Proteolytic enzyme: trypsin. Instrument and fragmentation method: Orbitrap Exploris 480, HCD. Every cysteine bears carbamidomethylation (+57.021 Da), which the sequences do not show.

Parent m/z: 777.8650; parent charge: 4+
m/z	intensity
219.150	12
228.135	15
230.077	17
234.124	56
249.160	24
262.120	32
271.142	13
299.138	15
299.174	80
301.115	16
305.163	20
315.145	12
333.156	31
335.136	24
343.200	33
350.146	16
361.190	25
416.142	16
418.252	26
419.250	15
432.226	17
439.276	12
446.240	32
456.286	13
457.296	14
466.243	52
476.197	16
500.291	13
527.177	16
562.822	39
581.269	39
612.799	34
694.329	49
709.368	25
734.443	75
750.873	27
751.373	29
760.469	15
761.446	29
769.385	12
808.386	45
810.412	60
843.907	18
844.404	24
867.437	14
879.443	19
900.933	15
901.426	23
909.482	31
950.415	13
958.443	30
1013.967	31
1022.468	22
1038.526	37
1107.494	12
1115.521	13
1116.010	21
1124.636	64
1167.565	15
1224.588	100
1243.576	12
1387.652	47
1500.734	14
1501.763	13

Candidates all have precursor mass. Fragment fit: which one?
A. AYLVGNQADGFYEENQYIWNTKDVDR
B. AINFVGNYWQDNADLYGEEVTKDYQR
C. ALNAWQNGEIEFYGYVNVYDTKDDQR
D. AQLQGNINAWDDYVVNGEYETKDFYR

Answer B: AINFVGNYWQDNADLYGEEVTKDYQR. Matched b and y fragment ions: 0 for A, 22 for B, 1 for C and 0 for D.

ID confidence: confident, 99%
Labelled peaks:
466.243: y3
581.269: y4
709.368: y5
810.412: y6
909.482: y7
1038.526: y8
1167.565: y9
1224.588: y10
612.799: y10^2
1387.652: y11
694.329: y11^2
1500.734: y12
750.873: y12^2
808.386: y13^2
843.907: y14^2
900.933: y15^2
958.443: y16^2
1022.468: y17^2
1115.521: y18^2
299.174: b3
446.240: b4
879.443: b8
1013.967: y17-NH3^2
228.135: int. IN
230.077: int. DN
234.124: int. NF-CO
262.120: int. NF
271.142: int. VGN
301.115: int. DNA
315.145: int. WQ
335.136: int. GNY
361.190: int. NFV
416.142: int. DNAD
751.373: y12^2+i
844.404: y14^2+i